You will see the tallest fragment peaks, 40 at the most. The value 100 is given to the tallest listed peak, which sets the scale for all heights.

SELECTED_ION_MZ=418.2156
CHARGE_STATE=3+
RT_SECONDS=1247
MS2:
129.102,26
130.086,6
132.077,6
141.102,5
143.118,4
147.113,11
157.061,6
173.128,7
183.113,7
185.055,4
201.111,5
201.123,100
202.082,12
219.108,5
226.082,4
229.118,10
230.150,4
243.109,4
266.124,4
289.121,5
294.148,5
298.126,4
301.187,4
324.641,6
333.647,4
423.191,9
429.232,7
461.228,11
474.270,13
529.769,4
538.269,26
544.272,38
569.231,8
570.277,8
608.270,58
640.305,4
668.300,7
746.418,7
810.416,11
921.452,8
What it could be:
  ISNQGSKPFM(ox)K, probability 0.99
Modifications: oxidation on M10; Formula: C54H89N15O17S; Mass error: -2.5 ppm; Matched intensity: 56%; Backbone bonds with an ion: 6 of 10; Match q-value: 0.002; Observed mass: 1251.625 Da; Residues the ladder does not order: N3-Q4, G5-K7, P8-F9
Peak assignments:
201.123	b2
538.269	y4
129.102	y1-H2O
474.270	y4-CH4SO
202.082	internal SN
810.416	y7
461.228	y8-NH3^2
147.113	y1
570.277	y10^2
921.452	y8-NH3
183.113	b2-H2O
173.128	a2
746.418	y7-CH4SO
130.086	y1-NH3
294.148	y2
230.150	y2-CH4SO
243.109	internal NQ

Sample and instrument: The analysed material came from Marchantia polymorpha. The digesting enzyme was trypsin. Note that the data were acquired on Orbitrap Exploris 480 with HCD fragmentation.